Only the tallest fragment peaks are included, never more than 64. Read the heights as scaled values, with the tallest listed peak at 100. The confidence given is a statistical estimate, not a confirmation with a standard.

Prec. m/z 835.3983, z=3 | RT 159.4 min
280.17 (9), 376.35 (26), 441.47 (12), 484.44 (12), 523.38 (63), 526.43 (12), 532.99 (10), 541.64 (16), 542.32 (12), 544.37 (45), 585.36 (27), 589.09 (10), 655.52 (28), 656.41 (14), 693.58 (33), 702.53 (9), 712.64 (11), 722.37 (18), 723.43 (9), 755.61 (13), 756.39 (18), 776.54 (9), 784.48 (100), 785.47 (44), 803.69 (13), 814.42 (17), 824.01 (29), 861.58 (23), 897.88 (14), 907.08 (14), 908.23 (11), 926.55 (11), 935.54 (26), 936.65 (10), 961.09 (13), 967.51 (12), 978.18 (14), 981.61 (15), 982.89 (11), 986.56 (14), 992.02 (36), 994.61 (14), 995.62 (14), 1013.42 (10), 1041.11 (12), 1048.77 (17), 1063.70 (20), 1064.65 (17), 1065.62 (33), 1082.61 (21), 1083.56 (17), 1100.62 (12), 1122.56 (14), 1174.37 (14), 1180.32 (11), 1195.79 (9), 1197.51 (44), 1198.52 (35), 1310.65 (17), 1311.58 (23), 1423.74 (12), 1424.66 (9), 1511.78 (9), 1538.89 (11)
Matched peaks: 585.36 [y4], 722.37 [y5 +H], 967.51 [y7 +MN], 484.44 [y7++], 1082.61 [y8 +D], 1197.51 [y9 +D], 1310.65 [y10 +L], 1423.74 [y11 +L], 712.64 [y11++], 526.43 [b4], 655.52 [b5 +E], 784.48 [b6 +E], 994.61 [b8 +PL], 1100.62 [y19-H2O++], 1063.70 [b9-H2O], 589.09 [b10-H2O++], 656.41 [b5 M+1], 723.43 [y5 M+1], 785.47 [b6 M+1], 1064.65 [b9-H2O M+1], 1083.56 [y8 M+1], 1198.52 [y9 M+1], 1424.66 [y11 M+1]
Call: (tmt)-GPAAEEPLSLLDDMNHC(cam)YSR
Conf.: 99%
Other candidates: none
Mods: a TMT 6/10/11-plex tag on the N-terminus and carbamidomethylation on C17 | Formula: C103[13C]4H167N28[15N]O36S2 | Calculated mass: 2503.1674 Da | Intensity explained: 42% | Bond coverage: 11 of 19 | Source protein: DNA-binding protein inhibitor ID-3 (ID3, Q02535) | Residues: 31-50 | Taxon: Homo sapiens | Order not shown by the fragments: G1-A4, P7-L8, M14-N15, C17-R20

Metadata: In terms of species, the sample is from Homo sapiens. Recorded for this sample: run type: fraction series; strain: Jurkat; material: cells; health: T-cell acute lymphoblastic leukemia cell line; time: 4 hours; tmt channels: vehicle (DMSO) x3, ALV1 1 µM, ALV2 1 µM; fraction: 19. Proteolysis was carried out with trypsin. Acquisition details: instrument Orbitrap Fusion Lumos, fragmentation CID. Expect fragment mass errors of up to 0.5 m/z.